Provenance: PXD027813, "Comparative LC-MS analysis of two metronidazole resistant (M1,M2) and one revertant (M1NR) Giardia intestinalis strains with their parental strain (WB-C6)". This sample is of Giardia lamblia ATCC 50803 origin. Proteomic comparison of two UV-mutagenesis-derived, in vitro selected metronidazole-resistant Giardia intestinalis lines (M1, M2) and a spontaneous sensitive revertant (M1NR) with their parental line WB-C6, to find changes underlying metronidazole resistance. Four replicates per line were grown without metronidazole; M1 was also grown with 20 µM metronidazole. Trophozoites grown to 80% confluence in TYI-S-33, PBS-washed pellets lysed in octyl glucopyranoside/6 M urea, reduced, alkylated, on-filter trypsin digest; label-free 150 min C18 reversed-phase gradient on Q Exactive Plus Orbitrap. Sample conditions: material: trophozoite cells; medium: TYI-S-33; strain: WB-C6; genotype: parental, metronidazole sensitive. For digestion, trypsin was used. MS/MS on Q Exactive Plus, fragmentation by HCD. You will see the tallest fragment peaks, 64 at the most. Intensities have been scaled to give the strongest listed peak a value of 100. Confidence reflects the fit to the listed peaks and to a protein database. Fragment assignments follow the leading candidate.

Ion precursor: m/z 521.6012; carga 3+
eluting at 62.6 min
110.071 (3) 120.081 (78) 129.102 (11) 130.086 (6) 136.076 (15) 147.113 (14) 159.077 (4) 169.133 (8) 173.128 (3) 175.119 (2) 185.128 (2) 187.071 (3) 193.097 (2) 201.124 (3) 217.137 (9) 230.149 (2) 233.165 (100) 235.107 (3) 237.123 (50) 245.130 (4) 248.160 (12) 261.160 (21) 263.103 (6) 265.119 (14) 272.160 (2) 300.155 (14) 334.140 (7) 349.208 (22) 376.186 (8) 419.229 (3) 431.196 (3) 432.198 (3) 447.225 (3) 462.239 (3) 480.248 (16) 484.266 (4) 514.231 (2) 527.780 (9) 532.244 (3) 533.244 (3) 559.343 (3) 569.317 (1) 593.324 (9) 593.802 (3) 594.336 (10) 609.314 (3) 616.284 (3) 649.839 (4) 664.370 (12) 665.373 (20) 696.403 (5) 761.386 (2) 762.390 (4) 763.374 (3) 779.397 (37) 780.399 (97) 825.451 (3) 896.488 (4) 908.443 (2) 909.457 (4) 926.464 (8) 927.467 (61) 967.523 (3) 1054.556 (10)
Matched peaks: 147.113 y1, 559.343 y5, 696.403 y6, 825.451 y7, 896.488 y8, 967.523 y9, 484.266 y9^2, 1054.556 y10, 527.780 y10^2, 649.839 y12^2, 265.119 b2, 129.102 y1-H2O, 130.086 y1-NH3, 237.123 a2, 110.071 imm(H), 136.076 imm(Y)
Possible peptides:
* TYLMSAAEHGELLK, probability 99%
Modified residues: none | Share of listed intensity explained: 20% | Backbone bonds with an ion: 8 of 13 | Protein match: Ankyrin repeat protein 1 (GL50803_0027925, A8B440) | Taxon: Giardia intestinalis | Measured neutral mass: 1561.782 Da